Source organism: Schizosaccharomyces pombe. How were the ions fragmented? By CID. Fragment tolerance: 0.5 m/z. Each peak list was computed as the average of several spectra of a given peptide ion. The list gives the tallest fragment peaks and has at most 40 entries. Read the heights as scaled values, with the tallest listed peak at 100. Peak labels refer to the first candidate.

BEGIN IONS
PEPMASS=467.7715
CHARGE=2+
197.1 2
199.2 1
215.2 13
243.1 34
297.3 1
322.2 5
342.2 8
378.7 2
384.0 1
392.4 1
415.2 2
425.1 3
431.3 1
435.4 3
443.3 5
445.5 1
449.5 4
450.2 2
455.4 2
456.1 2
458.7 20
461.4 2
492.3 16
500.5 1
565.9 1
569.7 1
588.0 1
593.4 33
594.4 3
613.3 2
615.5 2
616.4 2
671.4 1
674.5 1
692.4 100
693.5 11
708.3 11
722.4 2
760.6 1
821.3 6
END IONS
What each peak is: {"322.2": "y2 +FR", "435.4": "y3 +I", "492.3": "y4 +G", "593.4": "y5 +T", "692.4": "y6 +V", "243.1": "b2 +IE", "342.2": "b3 +V", "443.3": "b4 +T", "425.1": "b4-H2O", "215.2": "a2", "458.7": "precursor-H2O 2+", "594.4": "y5 isotope", "693.5": "y6 isotope"}
Peptide candidates: {"IEVTGIFR": "secure, 99%"}
Modified residues: none
Molecular formula: C43H71N11O12
Calculated monoisotopic mass: 933.5284 Da
Matched intensity: 81%
Bond coverage: 5 of 7
Protein match: DNA replication licensing factor mcm4 (mcm4, P29458)
Residues: 410-417
Species: Schizosaccharomyces pombe